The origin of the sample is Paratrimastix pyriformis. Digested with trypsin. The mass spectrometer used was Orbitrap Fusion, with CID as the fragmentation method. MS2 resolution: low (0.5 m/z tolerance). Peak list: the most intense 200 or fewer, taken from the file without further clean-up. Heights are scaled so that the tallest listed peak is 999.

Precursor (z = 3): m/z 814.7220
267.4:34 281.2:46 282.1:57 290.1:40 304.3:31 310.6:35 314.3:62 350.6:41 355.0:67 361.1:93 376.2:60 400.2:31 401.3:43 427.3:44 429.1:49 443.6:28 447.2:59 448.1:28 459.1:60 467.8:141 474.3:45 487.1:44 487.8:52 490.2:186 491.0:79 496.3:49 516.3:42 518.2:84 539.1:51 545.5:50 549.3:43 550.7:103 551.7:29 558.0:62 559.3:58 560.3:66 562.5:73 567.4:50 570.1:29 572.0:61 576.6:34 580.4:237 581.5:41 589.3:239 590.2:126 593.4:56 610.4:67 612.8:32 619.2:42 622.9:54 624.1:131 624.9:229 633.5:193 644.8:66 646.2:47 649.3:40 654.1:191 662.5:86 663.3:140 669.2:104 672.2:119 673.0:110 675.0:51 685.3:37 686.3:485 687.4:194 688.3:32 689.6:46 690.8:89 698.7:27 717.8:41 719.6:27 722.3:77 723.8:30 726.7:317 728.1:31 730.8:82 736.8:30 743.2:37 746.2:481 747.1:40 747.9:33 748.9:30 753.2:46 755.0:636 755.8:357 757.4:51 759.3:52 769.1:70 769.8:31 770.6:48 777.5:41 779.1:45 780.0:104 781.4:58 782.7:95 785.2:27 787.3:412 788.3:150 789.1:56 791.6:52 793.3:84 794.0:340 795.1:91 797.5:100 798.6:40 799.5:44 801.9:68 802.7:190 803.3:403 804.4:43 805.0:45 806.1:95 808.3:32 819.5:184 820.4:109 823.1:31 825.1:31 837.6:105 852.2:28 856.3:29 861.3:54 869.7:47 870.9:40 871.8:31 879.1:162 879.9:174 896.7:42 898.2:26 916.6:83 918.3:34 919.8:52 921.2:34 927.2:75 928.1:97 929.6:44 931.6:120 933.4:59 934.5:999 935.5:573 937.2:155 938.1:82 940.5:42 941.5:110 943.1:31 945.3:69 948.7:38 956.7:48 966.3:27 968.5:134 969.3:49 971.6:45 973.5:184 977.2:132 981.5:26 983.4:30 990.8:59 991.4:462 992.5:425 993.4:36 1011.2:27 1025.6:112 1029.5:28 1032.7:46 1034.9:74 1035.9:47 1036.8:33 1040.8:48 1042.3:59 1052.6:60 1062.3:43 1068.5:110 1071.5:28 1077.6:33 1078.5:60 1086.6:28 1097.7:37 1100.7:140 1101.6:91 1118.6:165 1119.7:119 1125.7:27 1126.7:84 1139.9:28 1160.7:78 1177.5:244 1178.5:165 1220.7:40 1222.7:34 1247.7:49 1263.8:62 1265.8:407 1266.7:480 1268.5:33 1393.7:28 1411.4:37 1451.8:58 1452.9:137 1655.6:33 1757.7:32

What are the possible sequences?
(tmt)-DVDLFDPSFWGM(ox)TPVEADR (0.99)

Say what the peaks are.
290.1: y2, 361.1: y3, 467.8: y8^2 or b6^2, 490.2: y4, 559.3: b3, 580.4: y10-H2O^2, 589.3: y5, 633.5: b9^2, 672.2: b4, 686.3: y6, 687.4: y6+i, 726.7: b10^2, 755.0: y13^2 or b11^2, 787.3: y7, 788.3: y7+i, 803.3: y14-H2O^2, 819.5: b5, 820.4: b5+i, 879.1: b13^2, 934.5: b6 or y8, 973.5: y9-H2O, 977.2: b15^2, 991.4: y9, 1118.6: b8, 1119.7: b8+i, 1177.5: y10, 1178.5: y10+i, 1265.8: b9, 1451.8: b10